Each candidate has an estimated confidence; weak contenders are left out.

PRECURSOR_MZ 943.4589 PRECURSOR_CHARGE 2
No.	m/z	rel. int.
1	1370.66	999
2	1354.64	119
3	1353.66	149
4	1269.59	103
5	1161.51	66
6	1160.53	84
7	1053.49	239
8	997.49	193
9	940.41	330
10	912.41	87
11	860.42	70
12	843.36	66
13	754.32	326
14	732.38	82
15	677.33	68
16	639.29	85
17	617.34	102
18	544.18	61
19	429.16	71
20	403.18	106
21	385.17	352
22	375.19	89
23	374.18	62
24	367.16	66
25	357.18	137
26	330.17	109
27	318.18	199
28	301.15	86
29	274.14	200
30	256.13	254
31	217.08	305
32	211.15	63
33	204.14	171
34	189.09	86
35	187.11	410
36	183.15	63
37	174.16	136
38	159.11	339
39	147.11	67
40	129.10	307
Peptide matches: {"SVSELPIM[Dioxidation]HQDWLNGK": "very likely"}
PTMs: dioxidation on M8
Chemical formula: C82H128N22O27S
Theoretical neutral mass: 1884.9040 Da
Precursor error: -0.4 ppm
Bonds covered: 12 of 15
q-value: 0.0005
Observed mass: 1884.903 Da
Ion assignments: {"129.10": "y1-H2O", "147.11": "y1", "159.11": "a2", "183.15": "int LP-CO", "187.11": "b2", "189.09": "int SE-CO", "204.14": "y2", "211.15": "int LP", "217.08": "int SE", "256.13": "b3-H2O", "274.14": "b3", "301.15": "y3-NH3", "318.18": "y3", "330.17": "int SEL", "374.18": "int PIM[Dioxidation]", "385.17": "b4-H2O", "403.18": "b4", "429.16": "int M[Dioxidation]HQ", "544.18": "int M[Dioxidation]HQD", "617.34": "y5", "677.33": "y11-NH3^2+", "732.38": "y6", "754.32": "int PIM[Dioxidation]HQD", "860.42": "y7", "997.49": "y8", "1160.53": "y9", "1269.59": "b11", "1370.66": "y11"}

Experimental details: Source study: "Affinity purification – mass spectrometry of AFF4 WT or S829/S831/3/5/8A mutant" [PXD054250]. Taxon: Homo sapiens. The sample: strain: HEK293T; material: cells; treatment: insulin; dose: 100 nM; time: 30 min; extract: anti-FLAG immunoprecipitation. Protein digestion was performed with trypsin. Instrument | Orbitrap Fusion Lumos. Processing: isotope clusters collapsed and converted to charge 1; other peaks left as measured.